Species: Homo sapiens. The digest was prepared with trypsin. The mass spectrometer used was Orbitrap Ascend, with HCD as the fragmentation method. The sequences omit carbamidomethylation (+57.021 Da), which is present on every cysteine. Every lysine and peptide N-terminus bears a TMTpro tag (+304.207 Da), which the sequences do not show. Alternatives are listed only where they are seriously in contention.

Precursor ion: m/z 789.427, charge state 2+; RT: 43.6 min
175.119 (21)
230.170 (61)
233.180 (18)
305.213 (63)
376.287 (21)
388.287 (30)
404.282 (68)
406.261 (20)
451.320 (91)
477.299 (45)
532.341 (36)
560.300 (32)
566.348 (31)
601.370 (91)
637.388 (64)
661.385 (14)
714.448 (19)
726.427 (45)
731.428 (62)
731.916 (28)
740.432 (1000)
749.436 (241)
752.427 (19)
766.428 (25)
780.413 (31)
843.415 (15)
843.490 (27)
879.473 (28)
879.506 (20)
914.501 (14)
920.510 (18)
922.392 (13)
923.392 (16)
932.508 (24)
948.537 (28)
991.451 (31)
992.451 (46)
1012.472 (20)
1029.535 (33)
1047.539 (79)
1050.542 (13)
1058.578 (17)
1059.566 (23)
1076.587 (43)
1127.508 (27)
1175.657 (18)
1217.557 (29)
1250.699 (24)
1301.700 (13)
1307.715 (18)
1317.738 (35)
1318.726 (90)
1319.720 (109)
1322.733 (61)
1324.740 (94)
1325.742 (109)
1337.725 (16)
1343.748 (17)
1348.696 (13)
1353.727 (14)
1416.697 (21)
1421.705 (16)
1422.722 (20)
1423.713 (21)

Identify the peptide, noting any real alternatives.
VQS(ph)LEGEK (0.99)

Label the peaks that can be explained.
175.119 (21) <?>
230.170 (61) <?>
233.180 (18) <?>
305.213 (63) <tag ion>
376.287 (21) <a1>
388.287 (30) <?>
404.282 (68) <b1>
406.261 (20) <?>
451.320 (91) <y1>
477.299 (45) <?>
532.341 (36) <b2>
560.300 (32) <?>
566.348 (31) <?>
601.370 (91) <?>
637.388 (64) <y3>
661.385 (14) <?>
714.448 (19) <b4-H3PO4>
726.427 (45) <?>
731.428 (62) <?>
731.916 (28) <?>
740.432 (1000) <p-H3PO4²⁺>
749.436 (241) <?>
752.427 (19) <?>
766.428 (25) <y4>
780.413 (31) <p-H2O²⁺>
843.415 (15) <?>
843.490 (27) <b5-H3PO4>
879.473 (28) <?>
879.506 (20) <y5>
914.501 (14) <?>
920.510 (18) <?>
922.392 (13) <?>
923.392 (16) <?>
932.508 (24) <?>
948.537 (28) <y6-H3PO4>
991.451 (31) <?>
992.451 (46) <?>
1012.472 (20) <?>
1029.535 (33) <?>
1047.539 (79) <?>
1050.542 (13) <?>
1058.578 (17) <?>
1059.566 (23) <?>
1076.587 (43) <y7-H3PO4>
1127.508 (27) <?>
1175.657 (18) <?>
1217.557 (29) <?>
1250.699 (24) <?>
1301.700 (13) <?>
1307.715 (18) <?>
1317.738 (35) <?>
1318.726 (90) <?>
1319.720 (109) <?>
1322.733 (61) <?>
1324.740 (94) <?>
1325.742 (109) <?>
1337.725 (16) <?>
1343.748 (17) <?>
1348.696 (13) <?>
1353.727 (14) <?>
1416.697 (21) <?>
1421.705 (16) <?>
1422.722 (20) <?>
1423.713 (21) <?>

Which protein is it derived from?
Microtubule-associated protein 1B (MAP1B, P46821), residues 1770 to 1777.

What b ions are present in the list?
b1 and b2.

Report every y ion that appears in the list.
y1, y3, y4 and y5.

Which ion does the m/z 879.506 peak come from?
Assignment for m/z 879.506: y5, i.e. the last 5 residues (LEGEK), charge 1+.